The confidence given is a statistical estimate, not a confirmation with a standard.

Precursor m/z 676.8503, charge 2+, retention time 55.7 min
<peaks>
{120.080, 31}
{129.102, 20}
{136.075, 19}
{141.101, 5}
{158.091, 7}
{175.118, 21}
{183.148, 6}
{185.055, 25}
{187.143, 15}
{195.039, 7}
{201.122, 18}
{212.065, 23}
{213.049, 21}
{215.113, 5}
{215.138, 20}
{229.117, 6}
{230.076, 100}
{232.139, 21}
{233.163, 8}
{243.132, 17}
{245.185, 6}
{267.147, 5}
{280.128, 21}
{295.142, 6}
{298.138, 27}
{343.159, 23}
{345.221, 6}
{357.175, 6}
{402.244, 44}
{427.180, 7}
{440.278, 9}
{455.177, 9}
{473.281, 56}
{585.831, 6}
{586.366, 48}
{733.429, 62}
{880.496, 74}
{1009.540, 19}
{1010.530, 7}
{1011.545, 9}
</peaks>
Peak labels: y1+ 175.118; y2+ 232.139; y3+ 345.221; y4+ 402.244; y5+ 473.281; y6+ 586.366; y7+ 733.429; y8+ 880.496; y9+ 1009.540; b2+ 230.076; b3+ 343.159; y1-NH3+ 158.091; y2-NH3+ 215.113; b2-H2O+ 212.065; b2-NH3+ 213.049; b4-NH3+ 455.177; int LE-CO 215.138; int LE 243.132; int FF-CO 267.147; int FF 295.142; int NLE 357.175; imm. F 120.080
Match: DNLEFFLAGIGR via the M+1 peak
ID confidence: highly likely, 90%
Next best: nothing close
Modified residues: none; Elemental formula: C62H94N16O18; Explained intensity: 74%; Source protein: Fatty acid synthase (FASN, P49327); Residues: 791-802; Organism: Homo sapiens; Observed mass: 1351.686 Da (M+1 peak)

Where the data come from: Biological source: Homo sapiens. Digested with trypsin. Ions fragmented via HCD.